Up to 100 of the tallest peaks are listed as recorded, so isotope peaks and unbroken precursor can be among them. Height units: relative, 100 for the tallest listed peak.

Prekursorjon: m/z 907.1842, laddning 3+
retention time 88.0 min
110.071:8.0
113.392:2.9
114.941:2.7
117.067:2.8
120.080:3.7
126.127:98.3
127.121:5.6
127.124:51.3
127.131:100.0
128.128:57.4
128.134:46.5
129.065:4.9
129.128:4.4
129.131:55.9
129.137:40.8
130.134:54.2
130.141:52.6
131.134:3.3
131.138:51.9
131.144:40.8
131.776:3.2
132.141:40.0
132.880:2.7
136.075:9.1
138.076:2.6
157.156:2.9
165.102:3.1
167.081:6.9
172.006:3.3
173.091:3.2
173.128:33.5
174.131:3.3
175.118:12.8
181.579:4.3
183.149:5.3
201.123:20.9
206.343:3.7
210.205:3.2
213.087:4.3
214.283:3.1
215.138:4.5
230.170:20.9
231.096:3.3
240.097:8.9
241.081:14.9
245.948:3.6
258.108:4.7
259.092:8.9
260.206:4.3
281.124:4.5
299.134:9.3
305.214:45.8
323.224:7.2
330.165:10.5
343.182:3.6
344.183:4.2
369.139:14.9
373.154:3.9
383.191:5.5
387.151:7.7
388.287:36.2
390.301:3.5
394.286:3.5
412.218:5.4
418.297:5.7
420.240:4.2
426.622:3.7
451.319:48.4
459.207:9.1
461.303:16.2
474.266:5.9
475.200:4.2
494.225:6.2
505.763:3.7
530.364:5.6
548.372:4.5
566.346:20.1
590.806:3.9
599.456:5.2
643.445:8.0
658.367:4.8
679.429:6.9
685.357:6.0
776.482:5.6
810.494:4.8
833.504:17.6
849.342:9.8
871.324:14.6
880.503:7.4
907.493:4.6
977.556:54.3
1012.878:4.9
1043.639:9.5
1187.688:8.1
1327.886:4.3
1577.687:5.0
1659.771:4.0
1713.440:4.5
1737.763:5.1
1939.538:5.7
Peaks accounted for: 451.319 (y1 +K[TMTpro]), 566.346 (y2 +D), 679.429 (y3 +I), 880.503 (y5 +SN), 977.556 (y6 +P), 1187.688 (y8 +PI), 810.494 (y9^2+ +K[TMTpro]), 201.123 (b2 +SI), 330.165 (b3 +E), 459.207 (b4 +E), 173.128 (a2), 281.124 (internal PSN-18), 299.134 (internal PSN), 344.183 (internal TEI), 369.139 (internal EEQ-18), 387.151 (internal EEQ), 412.218 (internal IPSN), 643.445 (internal IK[TMTpro]P), 776.482 (internal TEIK[TMTpro]), 305.214 (whole tag), 126.127 (reporter), 127.121 (reporter), 127.124 (reporter), 127.131 (reporter), 128.128 (reporter), 128.134 (reporter), 129.128 (reporter), 129.131 (reporter), 129.137 (reporter), 130.134 (reporter), 130.141 (reporter), 131.134 (reporter), 131.138 (reporter), 131.144 (reporter), 132.141 (reporter), 174.131 (a2 iso1)
Sequence: SIEEQLGTEIK[TMTpro]PIPSNIDK[TMTpro] (99%)
Mods: a TMTpro tag on K11 and a TMTpro tag on K19; Chemical formula: C108[13C]14H205N25[15N]4O39; Intensity explained: 72%; Bond coverage: 10 of 18; Order not shown by the fragments: S1-I2, Q5-I10, P12-I13, S15-N16

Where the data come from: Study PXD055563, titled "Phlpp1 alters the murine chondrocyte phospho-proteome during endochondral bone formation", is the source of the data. The sample material stems from Mus musculus. Recorded for this sample: material: chondrocytes; extract: total protein (unenriched); fraction: 10. Digestion of the proteins employed trypsin. MS/MS acquired on Orbitrap Fusion Lumos.